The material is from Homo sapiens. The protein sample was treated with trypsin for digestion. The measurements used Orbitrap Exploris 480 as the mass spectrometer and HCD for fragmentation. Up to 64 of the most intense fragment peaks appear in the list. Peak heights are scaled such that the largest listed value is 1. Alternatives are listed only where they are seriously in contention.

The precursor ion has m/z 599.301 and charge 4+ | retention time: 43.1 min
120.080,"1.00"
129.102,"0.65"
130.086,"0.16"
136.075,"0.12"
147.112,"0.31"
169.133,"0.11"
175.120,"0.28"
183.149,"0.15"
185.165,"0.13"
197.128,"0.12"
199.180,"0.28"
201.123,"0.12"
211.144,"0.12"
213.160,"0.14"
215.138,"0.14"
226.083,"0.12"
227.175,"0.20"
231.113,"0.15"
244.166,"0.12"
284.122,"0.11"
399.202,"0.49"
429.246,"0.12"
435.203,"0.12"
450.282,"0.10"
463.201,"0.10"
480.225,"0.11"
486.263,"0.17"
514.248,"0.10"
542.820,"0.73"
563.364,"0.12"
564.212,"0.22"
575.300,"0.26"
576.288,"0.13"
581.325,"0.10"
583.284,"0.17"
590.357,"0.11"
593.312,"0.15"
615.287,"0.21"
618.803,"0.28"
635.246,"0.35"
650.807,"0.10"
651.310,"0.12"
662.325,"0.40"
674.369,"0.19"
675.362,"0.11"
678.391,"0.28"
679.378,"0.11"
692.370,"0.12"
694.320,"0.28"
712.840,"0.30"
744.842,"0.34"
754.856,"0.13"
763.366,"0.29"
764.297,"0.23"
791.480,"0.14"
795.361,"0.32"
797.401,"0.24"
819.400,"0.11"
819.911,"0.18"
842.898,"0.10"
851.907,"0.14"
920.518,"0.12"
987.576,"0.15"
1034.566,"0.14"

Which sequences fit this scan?
QFGFIVLTTSAGIM(ox)DHEEARR, probability 99%

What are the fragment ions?
120.080  immonium F
399.202  y6 2+
662.325  y12-CH4SO 2+
744.842  y13 2+
795.361  y14 2+
763.366  y14-CH4SO 2+
694.320  y12 2+
175.120  y1
618.803  y11-CH4SO 2+
575.300  b5-H2O
797.401  y6
615.287  y10 2+
674.369  b6-H2O
819.911  y15-CH4SO 2+
583.284  y10-CH4SO 2+
593.312  b5
851.907  y15 2+
576.288  b5-NH3
651.310  y11 2+ iso1
692.370  b6
675.362  b6-NH3
480.225  b4
463.201  b4-NH3
842.898  y15-H2O 2+
650.807  y11 2+